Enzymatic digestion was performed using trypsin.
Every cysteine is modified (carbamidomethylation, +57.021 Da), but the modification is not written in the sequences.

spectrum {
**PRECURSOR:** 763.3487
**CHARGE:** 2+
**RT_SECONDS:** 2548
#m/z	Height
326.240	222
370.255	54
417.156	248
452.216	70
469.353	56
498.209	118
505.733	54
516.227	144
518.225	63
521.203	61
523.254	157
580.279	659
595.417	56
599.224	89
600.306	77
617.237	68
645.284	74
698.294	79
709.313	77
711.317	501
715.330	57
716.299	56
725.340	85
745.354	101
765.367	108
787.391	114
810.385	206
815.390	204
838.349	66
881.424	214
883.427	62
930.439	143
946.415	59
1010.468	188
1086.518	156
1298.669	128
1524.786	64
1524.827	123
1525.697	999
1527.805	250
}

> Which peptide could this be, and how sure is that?
TEADVEAVMGAYNR (99%)

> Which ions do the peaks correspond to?
580.279  y5
711.317  y6
417.156  b4
881.424  y8
810.385  y7
815.390  b8
1010.468  y9
523.254  y4
516.227  b5
498.209  b5-H2O
698.294  b7-H2O
645.284  b6
452.216  y3
946.415  b9
716.299  b7
505.733  y9^2+